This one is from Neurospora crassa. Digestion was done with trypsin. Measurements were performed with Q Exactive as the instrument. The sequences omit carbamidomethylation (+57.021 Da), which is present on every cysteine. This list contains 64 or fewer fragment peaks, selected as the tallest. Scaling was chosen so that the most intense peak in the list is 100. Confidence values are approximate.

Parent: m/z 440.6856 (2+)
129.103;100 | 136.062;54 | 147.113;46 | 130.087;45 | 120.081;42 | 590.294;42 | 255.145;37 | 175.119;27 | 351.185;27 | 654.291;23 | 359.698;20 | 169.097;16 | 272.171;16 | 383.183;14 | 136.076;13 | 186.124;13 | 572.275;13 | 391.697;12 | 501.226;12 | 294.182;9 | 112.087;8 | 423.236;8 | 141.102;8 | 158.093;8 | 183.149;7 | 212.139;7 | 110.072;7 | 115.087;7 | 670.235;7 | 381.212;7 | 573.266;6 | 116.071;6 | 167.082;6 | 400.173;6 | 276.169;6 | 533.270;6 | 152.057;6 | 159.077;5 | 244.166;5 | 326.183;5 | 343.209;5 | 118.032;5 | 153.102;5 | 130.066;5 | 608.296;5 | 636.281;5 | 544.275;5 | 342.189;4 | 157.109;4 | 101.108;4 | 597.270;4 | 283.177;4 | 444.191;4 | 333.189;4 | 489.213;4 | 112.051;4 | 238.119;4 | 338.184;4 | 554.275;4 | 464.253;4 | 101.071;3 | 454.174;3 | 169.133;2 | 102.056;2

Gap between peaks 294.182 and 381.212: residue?
Difference 87.030, in line with serine (S) (residue mass 87.032).

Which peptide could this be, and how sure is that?
* KGS(ph)M(ox)SFK | very strong

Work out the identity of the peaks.
101.108 a1; 120.081 F immonium; 129.103 y1-18; 130.087 y1-17; 147.113 y1; 169.097 b2-17; 186.124 b2; 255.145 b3-98; 276.169 y2-18; 294.182 y2; 381.212 y3; 391.697 parent-98^2+; 464.253 y4-64; 489.213 b5-98; 597.270 y5-98; 636.281 b6-98; 654.291 y6-98

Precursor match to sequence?
By calculation the m/z is 440.6854, which means an error of +0.6 ppm.

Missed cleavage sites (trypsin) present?
1 (after K1).

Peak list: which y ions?
y1, y2 and y3.